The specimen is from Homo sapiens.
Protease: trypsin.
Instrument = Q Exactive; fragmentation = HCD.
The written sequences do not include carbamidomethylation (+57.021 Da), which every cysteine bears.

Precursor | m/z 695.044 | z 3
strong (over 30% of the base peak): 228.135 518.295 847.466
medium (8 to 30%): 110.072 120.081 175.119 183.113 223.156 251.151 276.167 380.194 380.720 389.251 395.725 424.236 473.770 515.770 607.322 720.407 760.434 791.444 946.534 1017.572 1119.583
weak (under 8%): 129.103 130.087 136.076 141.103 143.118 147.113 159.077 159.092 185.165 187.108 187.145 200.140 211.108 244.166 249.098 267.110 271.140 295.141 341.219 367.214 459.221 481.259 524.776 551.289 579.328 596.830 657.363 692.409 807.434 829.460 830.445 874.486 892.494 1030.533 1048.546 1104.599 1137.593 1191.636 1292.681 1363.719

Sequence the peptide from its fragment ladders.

The precursor at m/z 695.044 with charge 3+ has a neutral mass of 2082.110 Da.

y ions read from the C-terminal end; the starting point is water plus a proton (19.018):
y1 175.119: +156.101 = R
y2 276.167: +101.048 = T
y3 389.251: +113.084 = L/I
y4 518.295: +129.044 = E
y? 760.434: +242.139 = a mass that would fit E + L/I, or K + N
y? 847.466: +87.032 = S
y? 946.534: +99.068 = V
y? 1017.572: +71.038 = A
y? 1104.599: +87.027 = S
y? 1191.636: +87.037 = S
y? 1292.681: +101.045 = T
y? 1363.719: +71.038 = A
Subtract the last y ion from the whole peptide (MH+): 719.40 = unidentified residues

With a proton (1.007) as the starting point, the b ladder from the N-terminus reads:
b2 228.135: +227.128 = a mass that would fit A + R, or L/I + N, or Q + V
b3 341.219: +113.084 = L/I
b5 607.322: +266.103 = a mass that would fit E + H
b6 720.407: +113.085 = L/I
b7 791.444: +71.037 = A
b8 892.494: +101.050 = T
b? 1137.593: +245.099 = a mass that would fit M + N

Putting the steps together: <227.128>L<266.103>LATSSAVS<242.139>ELTR. This is not a full sequence. I and L are not distinguished.

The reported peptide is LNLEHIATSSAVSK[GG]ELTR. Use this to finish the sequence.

Gap 227.128 -> LN (227.127)
Gap 266.103 -> EH (266.102)
Gap 242.139 -> K[GG] (242.138)
Whole peptide: calculated 2082.107 Da, measured 2082.110.

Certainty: confident
Peak labels:
  110.072 imm. H
  159.077 int SA
  175.119 y1
  187.108 int VS
  200.140 a2
  211.108 b2-NH3
  223.156 int HI-CO
  228.135 b2
  249.098 int EH-H2O
  251.151 int HI
  267.110 int EH
  276.167 y2
  341.219 b3
  380.194 int LEH
  380.720 y5^2
  389.251 y3
  424.236 y6^2
  459.221 int SK[GG]E
  473.770 y7^2
  481.259 b9-H2O^2
  518.295 y4
  524.776 b10-H2O^2
  579.328 a5
  607.322 b5
  692.409 a6
  720.407 b6
  760.434 y5
  791.444 b7
  807.434 y14^2
  829.460 y6-H2O
  830.445 y6-NH3
  847.466 y6
  874.486 b8-H2O
  892.494 b8
  946.534 y7
  1017.572 y8
  1048.546 b10-H2O
  1104.599 y9
  1119.583 b11-H2O
  1137.593 b11
  1191.636 y10
  1292.681 y11
  1363.719 y12